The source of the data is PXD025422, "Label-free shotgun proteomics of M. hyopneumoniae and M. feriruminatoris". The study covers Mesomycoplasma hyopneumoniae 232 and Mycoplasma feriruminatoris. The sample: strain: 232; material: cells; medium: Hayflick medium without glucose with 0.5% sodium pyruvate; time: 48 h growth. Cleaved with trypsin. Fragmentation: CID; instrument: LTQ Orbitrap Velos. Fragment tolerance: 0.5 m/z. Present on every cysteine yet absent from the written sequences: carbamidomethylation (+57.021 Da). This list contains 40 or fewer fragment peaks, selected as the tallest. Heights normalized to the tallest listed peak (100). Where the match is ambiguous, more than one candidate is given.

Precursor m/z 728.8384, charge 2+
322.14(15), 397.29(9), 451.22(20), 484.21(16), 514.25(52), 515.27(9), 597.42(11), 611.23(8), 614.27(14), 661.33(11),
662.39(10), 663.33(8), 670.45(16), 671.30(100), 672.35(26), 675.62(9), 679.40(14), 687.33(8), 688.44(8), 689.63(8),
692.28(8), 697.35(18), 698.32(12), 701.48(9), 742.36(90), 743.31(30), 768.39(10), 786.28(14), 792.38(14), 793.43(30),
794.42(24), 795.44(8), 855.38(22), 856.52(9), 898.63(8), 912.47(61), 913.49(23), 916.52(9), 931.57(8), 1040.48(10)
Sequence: VSDDQGLAGYEFR
Certainty: 0.99
Not ruled out: none close
Chemical formula: C63H93N17O23
Precursor mass error: -0.5 ppm
From protein: Lipoprotein (mhp378, Q600S6)
Position in protein: 257-269
Organism: Mesomycoplasma hyopneumoniae
Neutral mass: 1455.662 Da
Cleavage: one end was not made by the enzyme
Order taken from the database: S2-D4, F12-R13
Fragment ions: 671.30 [y5], 742.36 [y6], 912.47 [y8], 743.31 [y6+i], 672.35 [y5+i], 913.49 [y8+i], 855.38 [y7], 451.22 [y3], 697.35 [b7-18], 322.14 [y2], 679.40 [y12^2], 614.27 [y4], 786.28 [b8], 768.39 [b8-18], 1040.48 [y9], 856.52 [y7+i], 687.33 [a7]